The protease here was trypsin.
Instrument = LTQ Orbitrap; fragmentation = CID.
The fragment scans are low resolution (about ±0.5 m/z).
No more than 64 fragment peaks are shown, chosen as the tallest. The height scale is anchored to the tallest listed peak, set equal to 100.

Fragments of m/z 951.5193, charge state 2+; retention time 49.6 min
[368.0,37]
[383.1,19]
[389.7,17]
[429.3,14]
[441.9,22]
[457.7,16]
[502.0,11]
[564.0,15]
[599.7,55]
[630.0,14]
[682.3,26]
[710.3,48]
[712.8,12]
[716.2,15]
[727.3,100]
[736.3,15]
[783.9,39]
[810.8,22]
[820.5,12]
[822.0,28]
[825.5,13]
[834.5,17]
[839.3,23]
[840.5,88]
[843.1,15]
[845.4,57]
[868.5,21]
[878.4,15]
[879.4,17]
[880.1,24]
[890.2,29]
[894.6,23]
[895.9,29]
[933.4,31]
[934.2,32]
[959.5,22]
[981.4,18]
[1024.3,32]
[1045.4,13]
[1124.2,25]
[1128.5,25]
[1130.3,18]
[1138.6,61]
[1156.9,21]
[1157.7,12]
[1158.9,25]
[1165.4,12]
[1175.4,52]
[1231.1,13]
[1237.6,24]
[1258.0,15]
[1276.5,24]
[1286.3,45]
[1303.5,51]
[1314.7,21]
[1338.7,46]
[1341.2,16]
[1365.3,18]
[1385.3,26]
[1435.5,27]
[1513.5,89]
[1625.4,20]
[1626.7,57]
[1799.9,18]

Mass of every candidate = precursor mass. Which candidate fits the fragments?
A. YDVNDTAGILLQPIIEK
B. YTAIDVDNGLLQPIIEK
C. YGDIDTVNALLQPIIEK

Option: C; peptide: YGDIDTVNALLQPIIEK. Number of matched b and y ions: 10 for A, 13 for B and 16 for C.

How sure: 0.99
Peaks accounted for: 502.0 y4; 564.0 b5; 710.3 y6-NH3; 727.3 y6; 736.3 a7; 783.9 y14(2+); 840.5 y7; 878.4 b8; 1024.3 y9; 1045.4 b10-NH3; 1138.6 y10; 1175.4 b11; 1237.6 y11; 1303.5 b12; 1338.7 y12; 1513.5 b14; 1626.7 b15